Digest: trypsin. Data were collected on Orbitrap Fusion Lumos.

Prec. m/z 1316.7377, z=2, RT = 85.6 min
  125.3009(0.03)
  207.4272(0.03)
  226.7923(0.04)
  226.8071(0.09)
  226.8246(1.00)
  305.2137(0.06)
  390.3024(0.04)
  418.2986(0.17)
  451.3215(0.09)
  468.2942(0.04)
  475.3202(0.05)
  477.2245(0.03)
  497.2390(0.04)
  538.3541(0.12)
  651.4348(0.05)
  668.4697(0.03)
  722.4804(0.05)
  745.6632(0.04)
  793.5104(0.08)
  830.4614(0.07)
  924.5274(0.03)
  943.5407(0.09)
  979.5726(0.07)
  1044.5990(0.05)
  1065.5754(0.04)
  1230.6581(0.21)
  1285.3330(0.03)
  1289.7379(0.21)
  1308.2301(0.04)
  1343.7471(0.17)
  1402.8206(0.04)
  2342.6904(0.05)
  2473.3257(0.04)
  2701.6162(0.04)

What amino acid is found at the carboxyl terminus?
It is lysine (K).

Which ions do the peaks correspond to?
y1 = 451.3215, y2 = 538.3541, y3 = 651.4348, y4 = 722.4804, y5 = 793.5104, y7 = 979.5726, y10 = 1289.7379, y11 = 1402.8206, b1 = 418.2986, b2 = 475.3202, b5 = 830.4614, b6 = 943.5407, b7 = 1044.5990, b9 = 1230.6581, b10 = 1343.7471, a1 = 390.3024, parent-NH3²⁺ = 1308.2301, int(PNVGE) = 497.2390, whole tag = 305.2137

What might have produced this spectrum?
[TMTpro]-LGPEEITADIPNVGEAALSK[TMTpro] (secure)

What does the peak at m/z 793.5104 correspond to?
m/z 793.5104, ion y5, the last 5 residues (AALSK), charge 1+.

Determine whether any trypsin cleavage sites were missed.
Zero missed sites.

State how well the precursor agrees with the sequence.
Computed m/z 1316.7381, giving -0.3 ppm error.